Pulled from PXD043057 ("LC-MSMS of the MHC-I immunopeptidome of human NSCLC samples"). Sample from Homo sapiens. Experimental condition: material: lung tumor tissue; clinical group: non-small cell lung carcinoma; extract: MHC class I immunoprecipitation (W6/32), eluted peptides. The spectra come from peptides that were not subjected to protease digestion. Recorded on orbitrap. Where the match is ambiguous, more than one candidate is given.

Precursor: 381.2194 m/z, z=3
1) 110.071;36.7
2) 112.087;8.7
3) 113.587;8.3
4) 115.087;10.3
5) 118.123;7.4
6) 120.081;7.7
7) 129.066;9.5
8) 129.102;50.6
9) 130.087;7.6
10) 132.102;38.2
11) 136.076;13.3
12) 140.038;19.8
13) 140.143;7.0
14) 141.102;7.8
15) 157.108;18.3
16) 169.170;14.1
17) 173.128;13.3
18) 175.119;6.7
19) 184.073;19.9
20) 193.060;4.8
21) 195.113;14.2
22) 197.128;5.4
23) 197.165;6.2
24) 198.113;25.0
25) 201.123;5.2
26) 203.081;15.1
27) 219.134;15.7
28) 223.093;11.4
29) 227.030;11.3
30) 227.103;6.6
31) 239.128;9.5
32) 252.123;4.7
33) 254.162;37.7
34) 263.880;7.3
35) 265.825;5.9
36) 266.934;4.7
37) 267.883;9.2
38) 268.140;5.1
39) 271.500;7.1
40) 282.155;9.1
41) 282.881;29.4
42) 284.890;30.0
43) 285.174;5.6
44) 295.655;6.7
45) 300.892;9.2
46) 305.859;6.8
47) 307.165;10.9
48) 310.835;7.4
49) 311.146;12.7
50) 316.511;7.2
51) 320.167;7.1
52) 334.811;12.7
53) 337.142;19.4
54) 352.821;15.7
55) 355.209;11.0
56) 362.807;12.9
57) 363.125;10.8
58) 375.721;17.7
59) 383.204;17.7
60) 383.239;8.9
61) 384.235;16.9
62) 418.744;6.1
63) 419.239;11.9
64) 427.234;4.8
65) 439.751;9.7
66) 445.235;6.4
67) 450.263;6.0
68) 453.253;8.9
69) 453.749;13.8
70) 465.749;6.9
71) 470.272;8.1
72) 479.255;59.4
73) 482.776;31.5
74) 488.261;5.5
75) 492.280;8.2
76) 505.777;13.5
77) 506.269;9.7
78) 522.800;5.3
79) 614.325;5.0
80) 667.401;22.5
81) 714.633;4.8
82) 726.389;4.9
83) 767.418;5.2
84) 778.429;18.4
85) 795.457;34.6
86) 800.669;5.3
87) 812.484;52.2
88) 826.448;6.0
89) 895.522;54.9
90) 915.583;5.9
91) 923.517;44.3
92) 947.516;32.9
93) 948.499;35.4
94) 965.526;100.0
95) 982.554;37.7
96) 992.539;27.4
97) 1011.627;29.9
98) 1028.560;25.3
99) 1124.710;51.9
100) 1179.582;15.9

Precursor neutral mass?
The value is 1140.636 Da, the product of (m/z − 1.00728) and 3.

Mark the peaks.
imm R-17 112.09, y1 132.10, y2-18 201.12, y2 219.13, b2 254.16, a3 355.21, b3 383.20, b7-18^2 453.25, b7-17^2 453.75, b8^2 505.78, y5-17 614.33, b5 667.40, b6-17 778.43, b6 795.46, a7 895.52, b7 923.52, b8-18 992.54

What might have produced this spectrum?
RPEKRQQSL (prob. 99%)

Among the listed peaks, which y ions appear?
y1 and y2.

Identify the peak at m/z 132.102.
m/z 132.102 is labelled y1, which refers to the last residue (L), charge 1+.

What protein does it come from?
Breast carcinoma-amplified sequence 1 (BCAS1, O75363), residues 545 to 553.